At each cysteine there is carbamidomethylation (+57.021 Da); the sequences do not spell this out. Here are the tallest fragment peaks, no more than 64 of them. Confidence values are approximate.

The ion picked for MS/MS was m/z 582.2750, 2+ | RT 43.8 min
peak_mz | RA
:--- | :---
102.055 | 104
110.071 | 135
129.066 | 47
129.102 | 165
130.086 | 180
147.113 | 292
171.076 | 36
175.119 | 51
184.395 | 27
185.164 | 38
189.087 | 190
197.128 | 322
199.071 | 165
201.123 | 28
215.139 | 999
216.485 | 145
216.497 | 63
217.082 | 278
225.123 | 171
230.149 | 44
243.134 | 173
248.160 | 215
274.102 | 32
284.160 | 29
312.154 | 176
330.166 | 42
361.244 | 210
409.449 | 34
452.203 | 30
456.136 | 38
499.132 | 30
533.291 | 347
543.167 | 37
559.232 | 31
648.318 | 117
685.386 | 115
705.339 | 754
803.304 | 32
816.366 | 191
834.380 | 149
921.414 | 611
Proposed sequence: ELSEGDGDLTK
Conf.: 99%
Lower-ranked matches: nothing close
Elemental formula: C47H78N12O22
Bond coverage: 8 of 10
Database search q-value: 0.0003
Observed mass: 1162.535 Da
Stretches of unproven order: E1-L2, G7-D8
Assignments: 147.11: y1+, 248.16: y2+, 361.24: y3+, 533.29: y5+, 648.32: y6+, 705.34: y7+, 834.38: y8+, 921.41: y9+, 243.13: b2+, 330.17: b3+, 803.30: b8+, 129.10: y1-H2O+, 130.09: y1-NH3+, 230.15: y2-H2O+, 816.37: y8-H2O+, 452.20: y9-H2O++, 225.12: b2-H2O+, 312.15: b3-H2O+, 102.06: a1+, 215.14: a2+, 189.09: int SE-CO, 199.07: int SE-H2O, 201.12: int LS, 217.08: int SE, 274.10: int SEG

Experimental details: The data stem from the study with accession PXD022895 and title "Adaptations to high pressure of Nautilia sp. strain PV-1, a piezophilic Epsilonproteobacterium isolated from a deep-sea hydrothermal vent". The sample analysed here came from Nautilia sp. PV-1. Recorded for this sample: strain: PV-1; material: cells; genome: NZ_CP026530. Proteins were proteolysed with trypsin. The instrument used was Q Exactive HF.